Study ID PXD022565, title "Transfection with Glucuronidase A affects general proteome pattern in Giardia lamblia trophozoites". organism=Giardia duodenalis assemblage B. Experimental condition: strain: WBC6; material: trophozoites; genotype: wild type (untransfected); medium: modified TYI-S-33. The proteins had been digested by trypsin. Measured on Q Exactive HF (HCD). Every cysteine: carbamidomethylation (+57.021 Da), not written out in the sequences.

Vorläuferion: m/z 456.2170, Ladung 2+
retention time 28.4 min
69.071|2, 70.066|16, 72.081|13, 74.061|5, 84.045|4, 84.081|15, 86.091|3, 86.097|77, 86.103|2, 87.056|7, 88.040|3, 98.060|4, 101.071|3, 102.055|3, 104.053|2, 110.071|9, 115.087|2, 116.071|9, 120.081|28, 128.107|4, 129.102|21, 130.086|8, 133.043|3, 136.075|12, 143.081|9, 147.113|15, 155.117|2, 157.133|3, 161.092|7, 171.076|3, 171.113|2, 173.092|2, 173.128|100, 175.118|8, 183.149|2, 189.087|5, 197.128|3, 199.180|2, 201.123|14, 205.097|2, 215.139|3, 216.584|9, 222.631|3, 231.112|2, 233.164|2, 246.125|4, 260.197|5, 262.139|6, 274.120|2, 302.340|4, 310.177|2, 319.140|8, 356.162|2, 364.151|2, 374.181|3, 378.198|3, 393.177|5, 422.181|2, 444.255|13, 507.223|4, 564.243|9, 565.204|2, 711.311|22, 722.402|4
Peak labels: 147.11 y1; 262.14 y2; 393.18 y3; 507.22 y4; 564.24 y5; 711.31 y6; 356.16 y6++; 201.12 b2; 129.10 y1-H2O; 130.09 y1-NH3; 173.13 a2; 205.10 internal FG; 319.14 internal FGN; 84.08 immonium K-NH3; 86.10 immonium L/I; 87.06 immonium N; 88.04 immonium D; 104.05 immonium M; 120.08 immonium F
Plausible peptides: {"SIFGNMDK": 0.99}
Mods: none; Monoisotopic mass: 910.4219 Da; Mass error: -2.6 ppm